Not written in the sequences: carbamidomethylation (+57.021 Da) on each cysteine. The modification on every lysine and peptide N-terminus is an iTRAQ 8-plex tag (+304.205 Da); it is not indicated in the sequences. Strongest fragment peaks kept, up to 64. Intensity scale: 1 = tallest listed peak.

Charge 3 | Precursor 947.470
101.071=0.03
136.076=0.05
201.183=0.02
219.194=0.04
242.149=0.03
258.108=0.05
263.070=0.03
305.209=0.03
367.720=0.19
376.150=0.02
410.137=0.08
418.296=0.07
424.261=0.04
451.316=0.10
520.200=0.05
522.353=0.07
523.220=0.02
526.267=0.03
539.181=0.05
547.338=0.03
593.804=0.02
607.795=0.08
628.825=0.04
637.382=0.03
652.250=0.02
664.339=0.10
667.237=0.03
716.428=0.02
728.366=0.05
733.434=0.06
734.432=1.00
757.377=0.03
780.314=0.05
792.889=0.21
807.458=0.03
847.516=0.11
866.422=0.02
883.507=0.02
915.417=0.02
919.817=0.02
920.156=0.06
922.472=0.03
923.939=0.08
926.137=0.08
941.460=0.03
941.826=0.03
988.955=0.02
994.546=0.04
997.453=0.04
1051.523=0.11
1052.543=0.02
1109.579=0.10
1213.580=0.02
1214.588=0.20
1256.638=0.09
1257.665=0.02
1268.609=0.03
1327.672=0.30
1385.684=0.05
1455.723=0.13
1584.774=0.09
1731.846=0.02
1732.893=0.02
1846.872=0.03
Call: LELM[Oxidation]DEYLQEFDM[Oxidation]LPDAK
Probability correct: 99%
Formula: C112[13C]14H198N26[15N]2O41S2; Calculated mass: 2839.4121 Da; Matched intensity: 74%; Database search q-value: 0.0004; Protein: Peptidase M16C associated domain-containing protein (PHATRDRAFT_232, B7FSD7); Residues: 228-245; Residues the ladder does not order: L3-M4
Peak identities: y1 = 451.316; y2 = 522.353; y3 = 637.382; y4 = 734.432; y4^2 = 367.720; y5 = 847.516; y5^2 = 424.261; y6 = 994.546; y7 = 1109.579; y8 = 1256.638; y8^2 = 628.825; y9 = 1385.684; y10^2 = 757.377; b1 = 418.296; b2 = 547.338; b4 = 807.458; b5 = 922.472; b6 = 1051.523; b7 = 1214.588; b8 = 1327.672; b9 = 1455.723; b10 = 1584.774; b11 = 1731.846; b12 = 1846.872; y4-H2O = 716.428; precursor-CH4SO^3 = 926.137; internal LQ = 242.149; internal QE = 258.108; internal M[Oxidation]D = 263.070; internal LM[Oxidation]D = 376.150; internal FDM[Oxidation] = 410.137; internal QEFD = 520.200; internal FDM[Oxidation]L = 523.220; internal EFDM[Oxidation] = 539.181; imm(Q) = 101.071; imm(Y) = 136.076; tag ion = 305.209

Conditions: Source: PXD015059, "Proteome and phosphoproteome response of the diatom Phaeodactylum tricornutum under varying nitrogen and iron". Species of origin: Phaeodactylum tricornutum. The peptides result from digestion with trypsin. MS used: LTQ Orbitrap Velos.